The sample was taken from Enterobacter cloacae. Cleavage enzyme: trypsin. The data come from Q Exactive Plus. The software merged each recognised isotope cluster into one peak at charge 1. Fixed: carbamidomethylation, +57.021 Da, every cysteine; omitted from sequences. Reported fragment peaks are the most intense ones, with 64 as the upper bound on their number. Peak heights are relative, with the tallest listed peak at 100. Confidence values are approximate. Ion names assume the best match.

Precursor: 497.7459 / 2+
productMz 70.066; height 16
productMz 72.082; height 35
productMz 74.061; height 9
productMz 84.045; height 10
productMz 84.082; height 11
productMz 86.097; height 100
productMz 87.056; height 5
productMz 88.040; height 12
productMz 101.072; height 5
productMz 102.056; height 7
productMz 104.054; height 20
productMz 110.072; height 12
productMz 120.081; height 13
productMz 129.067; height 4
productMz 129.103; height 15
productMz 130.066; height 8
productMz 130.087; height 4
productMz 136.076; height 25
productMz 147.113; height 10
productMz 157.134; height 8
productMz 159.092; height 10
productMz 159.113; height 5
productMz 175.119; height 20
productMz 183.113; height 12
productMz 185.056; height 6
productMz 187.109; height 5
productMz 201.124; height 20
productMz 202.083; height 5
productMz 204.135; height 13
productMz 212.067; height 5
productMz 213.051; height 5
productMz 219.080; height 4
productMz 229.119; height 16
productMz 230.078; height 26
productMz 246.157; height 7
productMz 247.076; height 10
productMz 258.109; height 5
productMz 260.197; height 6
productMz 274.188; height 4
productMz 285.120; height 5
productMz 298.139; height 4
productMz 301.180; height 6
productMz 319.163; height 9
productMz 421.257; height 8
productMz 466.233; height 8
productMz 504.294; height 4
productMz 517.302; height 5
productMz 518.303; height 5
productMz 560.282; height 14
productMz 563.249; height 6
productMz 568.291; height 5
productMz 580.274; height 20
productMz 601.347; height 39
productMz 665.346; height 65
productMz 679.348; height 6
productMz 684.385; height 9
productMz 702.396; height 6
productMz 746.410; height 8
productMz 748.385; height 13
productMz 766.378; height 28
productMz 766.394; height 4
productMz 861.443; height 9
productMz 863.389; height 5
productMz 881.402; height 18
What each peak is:
147.113: y(1)
204.135: y(2)
319.163: y(3)
466.233: y(4)
580.274: y(5)
679.348: y(6)
766.378: y(7)
881.402: y(8)
229.119: b(2)
129.103: y(1)-18
130.087: y(1)-17
187.109: y(2)-17
563.249: y(5)-17
863.389: y(8)-18
298.139: b(3)-18
201.124: a(2)
72.082: immonium V
84.082: immonium K-17
86.097: immonium L/I
87.056: immonium N
88.040: immonium D
120.081: immonium F
Interpretation: LDSVNFDGK
Est. probability: 99%
Theoretical neutral mass: 993.4767 Da
Precursor mass error: +0.5 ppm
Bonds covered: 8 of 8
From protein: Flavodoxin (fldB, A0A7H8UD65)
Protein's organism: Enterobacter cloacae
Stretches of unproven order: none